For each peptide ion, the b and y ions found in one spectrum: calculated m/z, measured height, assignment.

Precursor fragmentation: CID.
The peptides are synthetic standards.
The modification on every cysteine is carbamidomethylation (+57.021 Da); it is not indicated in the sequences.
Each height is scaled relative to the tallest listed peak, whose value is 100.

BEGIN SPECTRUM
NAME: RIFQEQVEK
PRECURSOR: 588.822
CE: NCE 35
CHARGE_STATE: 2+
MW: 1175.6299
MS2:
270.1924   7 [b2]
273.1634   2 [b4++]
276.1554   22 [y2]
337.6847   12 [b5++]
375.2238   16 [y3]
380.6954   1 [y6++]
401.7140   8 [b6++]
417.2609   20 [b3]
451.2481   7 [b7++]
454.2296   1 [y7++]
503.2824   18 [y4]
515.7695   2 [b8++]
545.3195   33 [b4]
632.3250   7 [y5]
674.3621   60 [b5]
760.3835   4 [y6]
802.4206   73 [b6]
901.4890   98 [b7]
907.4520   7 [y7]
1020.5360   7 [y8]
1030.5316   100 [b8]
END SPECTRUM

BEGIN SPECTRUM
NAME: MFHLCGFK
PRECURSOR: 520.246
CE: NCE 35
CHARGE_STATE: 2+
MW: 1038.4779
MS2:
147.1128   1 [y1]
265.1332   1 [b4++]
279.1162   4 [b2]
294.1812   1 [y2]
345.1485   1 [b5++]
351.2027   4 [y3]
373.6593   1 [b6++]
381.1918   100 [y6++]
416.1751   15 [b3]
447.1935   1 [b7++]
454.7260   17 [y7++]
511.2333   25 [y4]
529.2592   3 [b4]
624.3174   25 [y5]
689.2898   3 [b5]
746.3113   1 [b6]
761.3763   39 [y6]
893.3797   7 [b7]
908.4447   8 [y7]
END SPECTRUM

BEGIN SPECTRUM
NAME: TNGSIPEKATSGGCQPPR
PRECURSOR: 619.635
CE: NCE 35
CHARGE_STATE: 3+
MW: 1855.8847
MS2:
175.1190   1 [y1]
185.1159   1 [y3++]
216.0979   3 [b2]
249.1452   1 [y4++]
272.1717   1 [y2]
273.1194   1 [b3]
329.1605   1 [y5++]
357.6712   1 [y6++]
360.1514   2 [b4]
369.2245   9 [y3]
386.1819   2 [y7++]
414.2165   1 [b8++]
429.6980   2 [y8++]
449.7351   1 [b9++]
473.2354   6 [b5]
480.2218   3 [y9++]
497.2831   4 [y4]
500.2589   3 [b10++]
515.7404   1 [y10++]
543.7749   2 [b11++]
570.2882   2 [b6]
572.2856   4 [b12++]
579.7878   4 [y11++]
644.3091   1 [y12++]
657.3137   4 [y5]
680.8117   2 [b14++]
692.8355   100 [y13++]
699.3308   1 [b7]
714.3351   5 [y6]
744.8410   4 [b15++]
749.3776   14 [y14++]
771.3566   7 [y7]
792.8936   13 [y15++]
793.3674   13 [b16++]
821.4043   44 [y16++]
827.4258   1 [b8]
841.8938   1 [b17++]
858.3887   6 [y8]
878.4258   2 [y17++]
898.4629   1 [b9]
959.4363   1 [y9]
999.5106   1 [b10]
1030.4735   1 [y10]
1086.5426   1 [b11]
1143.5641   1 [b12]
1200.5854   1 [b13]
1287.6110   1 [y12]
END SPECTRUM

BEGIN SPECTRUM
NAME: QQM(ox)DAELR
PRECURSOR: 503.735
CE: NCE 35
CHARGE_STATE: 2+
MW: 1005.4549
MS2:
175.1190   30 [y1]
257.1244   9 [b2]
288.2030   100 [y2]
375.6762   37 [y6++]
417.2456   78 [y3]
439.7055   16 [y7++]
488.2827   64 [y4]
519.1868   3 [b4]
590.2239   4 [b5]
603.3097   40 [y5]
719.2665   15 [b6]
750.3451   26 [y6]
832.3505   11 [b7]
878.4036   13 [y7]
END SPECTRUM